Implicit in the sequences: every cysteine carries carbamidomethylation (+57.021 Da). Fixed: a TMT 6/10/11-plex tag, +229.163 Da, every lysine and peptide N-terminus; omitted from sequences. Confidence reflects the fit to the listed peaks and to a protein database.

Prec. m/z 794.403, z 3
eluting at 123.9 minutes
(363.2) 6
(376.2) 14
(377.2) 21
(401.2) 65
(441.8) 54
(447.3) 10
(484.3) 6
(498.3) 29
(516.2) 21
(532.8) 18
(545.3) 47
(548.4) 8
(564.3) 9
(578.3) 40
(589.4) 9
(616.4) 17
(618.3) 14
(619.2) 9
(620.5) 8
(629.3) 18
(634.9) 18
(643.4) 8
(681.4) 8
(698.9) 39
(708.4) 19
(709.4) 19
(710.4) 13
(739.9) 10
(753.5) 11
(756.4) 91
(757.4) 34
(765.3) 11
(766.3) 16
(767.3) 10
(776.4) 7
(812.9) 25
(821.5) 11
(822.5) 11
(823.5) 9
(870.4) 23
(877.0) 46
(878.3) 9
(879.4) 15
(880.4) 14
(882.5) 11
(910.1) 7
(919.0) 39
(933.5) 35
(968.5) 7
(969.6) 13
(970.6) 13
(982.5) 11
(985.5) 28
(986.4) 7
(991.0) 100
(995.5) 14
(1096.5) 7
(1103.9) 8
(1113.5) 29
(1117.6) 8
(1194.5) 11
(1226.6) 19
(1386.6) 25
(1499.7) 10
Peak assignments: 377.2 -> b5++, 401.2 -> y3, 441.8 -> b6++, 484.3 -> y8-H2O++, 498.3 -> b7++ or y4-H2O, 516.2 -> y4, 545.3 -> b3, 548.4 -> y9-H2O++, 578.3 -> b8++, 589.4 -> y14+++, 616.4 -> b4, 629.3 -> y5, 634.9 -> b9++, 698.9 -> b10++, 753.5 -> b5, 756.4 -> b11++, 757.4 -> y6, 812.9 -> b12++, 870.4 -> y7, 877.0 -> b13++, 882.5 -> b6, 910.1 -> y15-H2O++, 919.0 -> y15++, 933.5 -> b14++, 968.5 -> y8-NH3, 985.5 -> y8, 986.4 -> y8 M+1, 991.0 -> b15++, 995.5 -> b7, 1096.5 -> y9-NH3, 1103.9 -> b17++, 1113.5 -> y9, 1226.6 -> y10, 1386.6 -> y11, 1499.7 -> y12
Putative peptide: SLDAHEICLQDIQLDPER
Confidence: almost certain, 99%
Other contenders: n/a
Formula: C98[13C]4H166N27[15N]O35S | Cleavages seen: 14 of 17 | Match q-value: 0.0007 | Measured neutral mass: 2380.187 Da

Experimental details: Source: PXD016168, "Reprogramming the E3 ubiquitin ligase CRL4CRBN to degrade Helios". organism=Homo sapiens. Urea lysis, reduction/alkylation, methanol/chloroform precipitation, LysC/trypsin digestion, TMT 11-plex labelling, high-pH reversed-phase fractionation into 24 pooled fractions; nanoLC 190 min gradient on Orbitrap Fusion Lumos. Recorded for this sample: run type: fraction series; strain: Jurkat; material: cells; health: T-cell acute lymphoblastic leukemia cell line; time: 4 hours; tmt channels: vehicle (DMSO) x3, ALV1 1 µM, ALV2 1 µM; fraction: 5. Enzyme: trypsin. The spectra come from Orbitrap Fusion Lumos, and fragmentation was by CID. The fragment scans are low resolution (about ±0.5 m/z).